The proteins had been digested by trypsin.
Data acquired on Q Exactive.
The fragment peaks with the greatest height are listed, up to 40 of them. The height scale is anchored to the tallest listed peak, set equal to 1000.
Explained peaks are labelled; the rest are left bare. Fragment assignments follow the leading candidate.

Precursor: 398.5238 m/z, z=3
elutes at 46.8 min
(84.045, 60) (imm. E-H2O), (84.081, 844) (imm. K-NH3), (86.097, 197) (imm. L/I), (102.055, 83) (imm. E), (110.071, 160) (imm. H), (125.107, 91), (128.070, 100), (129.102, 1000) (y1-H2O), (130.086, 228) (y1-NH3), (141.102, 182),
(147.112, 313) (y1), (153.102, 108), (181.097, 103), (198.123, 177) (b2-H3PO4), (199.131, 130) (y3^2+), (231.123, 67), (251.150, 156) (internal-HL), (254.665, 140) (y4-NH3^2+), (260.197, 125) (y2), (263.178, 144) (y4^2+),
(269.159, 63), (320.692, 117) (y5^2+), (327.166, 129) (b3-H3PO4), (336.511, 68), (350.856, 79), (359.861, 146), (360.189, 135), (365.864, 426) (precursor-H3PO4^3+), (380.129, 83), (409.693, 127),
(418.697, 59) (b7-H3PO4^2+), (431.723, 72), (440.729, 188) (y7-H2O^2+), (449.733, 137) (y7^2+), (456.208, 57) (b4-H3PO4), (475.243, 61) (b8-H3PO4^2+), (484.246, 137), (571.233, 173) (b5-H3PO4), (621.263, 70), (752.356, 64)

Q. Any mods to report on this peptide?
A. Yes, the peptide bears phosphorylation on S1.

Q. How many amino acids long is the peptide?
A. Number of residues: 9.

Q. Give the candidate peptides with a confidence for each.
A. S(+79.97)KEEDKHLK (0.99)

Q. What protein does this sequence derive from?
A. Osteopontin isoform a (SPP1, F7F5M6, Macaca mulatta), residues 291 to 299.

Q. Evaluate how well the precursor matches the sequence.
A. The theoretical m/z is 398.5236, which gives an error of +0.5 ppm.